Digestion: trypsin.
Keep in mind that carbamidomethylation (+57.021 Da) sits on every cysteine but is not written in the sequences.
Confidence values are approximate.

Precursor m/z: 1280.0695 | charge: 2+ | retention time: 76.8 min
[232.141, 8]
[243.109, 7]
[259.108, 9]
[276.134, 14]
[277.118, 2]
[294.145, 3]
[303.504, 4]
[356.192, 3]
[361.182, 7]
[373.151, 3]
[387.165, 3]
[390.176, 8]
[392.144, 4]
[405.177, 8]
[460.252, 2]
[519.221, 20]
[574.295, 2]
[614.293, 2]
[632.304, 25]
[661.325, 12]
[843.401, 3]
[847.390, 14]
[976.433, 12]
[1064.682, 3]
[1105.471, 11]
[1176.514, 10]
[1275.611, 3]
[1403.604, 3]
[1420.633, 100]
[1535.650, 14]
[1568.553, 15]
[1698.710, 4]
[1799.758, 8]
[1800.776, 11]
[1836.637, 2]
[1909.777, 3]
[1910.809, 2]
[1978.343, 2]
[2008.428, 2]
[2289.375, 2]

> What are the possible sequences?
1. (+42.01)-SFQNLQTYDPFAEEGESNVEGR - 0.99

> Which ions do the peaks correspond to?
1420.633 y13, 632.304 b5, 519.221 b4, 1535.650 y14, 847.390 y8, 276.134 int FQ, 661.325 y6, 976.433 y9, 1105.471 y10, 1800.776 y16 13C, 1176.514 y11, 259.108 b2-H2O, 405.177 b3, 390.176 int FQN, 1799.758 y16, 232.141 y2, 243.109 int QN, 361.182 y3, 1698.710 y15, 1403.604 y13-NH3, 843.401 b7-H2O, 387.165 b3-H2O, 356.192 int QNL, 614.293 b5-H2O, 574.295 y5, 1910.809 y17-NH3, 277.118 b2, 460.252 y4

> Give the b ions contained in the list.
b2, b3, b4 and b5.

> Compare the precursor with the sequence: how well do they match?
The calculated m/z equals 1280.0671; accordingly, the error equals +1.8 ppm.

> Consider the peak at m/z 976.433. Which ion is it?
That peak, m/z 976.433, is y9: the last 9 residues (EGESNVEGR), charge 1+.

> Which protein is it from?
Translation factor sui1, putative (G4LUB6), residues 2 to 23.